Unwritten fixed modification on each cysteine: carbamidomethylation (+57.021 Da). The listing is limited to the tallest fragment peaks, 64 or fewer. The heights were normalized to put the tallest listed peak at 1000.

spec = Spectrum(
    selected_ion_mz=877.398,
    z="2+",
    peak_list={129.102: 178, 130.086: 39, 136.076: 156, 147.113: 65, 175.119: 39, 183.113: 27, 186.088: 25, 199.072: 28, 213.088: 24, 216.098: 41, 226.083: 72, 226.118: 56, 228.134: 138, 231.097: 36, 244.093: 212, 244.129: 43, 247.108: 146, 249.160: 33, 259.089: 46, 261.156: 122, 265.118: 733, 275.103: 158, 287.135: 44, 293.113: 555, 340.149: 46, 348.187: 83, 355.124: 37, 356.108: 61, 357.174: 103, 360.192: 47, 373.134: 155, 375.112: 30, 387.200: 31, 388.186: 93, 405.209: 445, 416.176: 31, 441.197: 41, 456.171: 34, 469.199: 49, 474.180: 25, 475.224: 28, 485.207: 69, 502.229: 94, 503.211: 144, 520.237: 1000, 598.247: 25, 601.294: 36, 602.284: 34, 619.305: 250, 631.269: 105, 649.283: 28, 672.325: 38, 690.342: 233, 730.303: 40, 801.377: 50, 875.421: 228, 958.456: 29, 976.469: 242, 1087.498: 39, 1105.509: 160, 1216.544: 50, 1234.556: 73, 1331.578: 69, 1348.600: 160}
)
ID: EYINEETGQAVDGSNK - 0.99
Mods: none | Chemical formula: C72H112N20O31 | Share of listed intensity explained: 89% | Bonds covered: 13 of 15 | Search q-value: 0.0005 | Measured neutral mass: 1752.781 Da
Fragment assignments:
y1-H2O: 129.102
y1-NH3: 130.086
immonium Y: 136.076
y1: 147.113
internal-GQ: 186.088
internal-ET-H2O: 213.088
internal-NE-CO: 216.098
internal-NE-H2O: 226.083
internal-IN: 228.134
internal-ET: 231.097
internal-NE: 244.093
y2-NH3: 244.129
y2: 261.156
a2: 265.118
b2-H2O: 275.103
internal-TGQ: 287.135
b2: 293.113
y3: 348.187
internal-NEE-H2O: 355.124
internal-INE: 357.174
internal-NEE: 373.134
y4-H2O: 387.200
b3-H2O: 388.186
y4: 405.209
internal-ETGQ: 416.176
internal-NEET: 474.180
b4-H2O: 502.229
b4-NH3: 503.211
b4: 520.237
y6-H2O: 601.294
y6-NH3: 602.284
y6: 619.305
b5-H2O: 631.269
b5: 649.283
y7-H2O: 672.325
y7: 690.342
y8-NH3: 801.377
y9: 875.421
y10-H2O: 958.456
y10: 976.469
y11-H2O: 1087.498
y11: 1105.509
b11-H2O: 1216.544
b11: 1234.556
b12-H2O: 1331.578
y13: 1348.600

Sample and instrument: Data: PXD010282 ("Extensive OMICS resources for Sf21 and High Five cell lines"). Species in the dataset: Spodoptera frugiperda and Trichoplusia ni. The sample: strain: Sf21; material: cells; extract: tryptic peptides, high pH reversed-phase prefractionated; method: MaxQuant Andromeda peak list, HCD FTMS. The digestion used trypsin. Processing: isotope clusters collapsed and converted to charge 1; other peaks left as measured.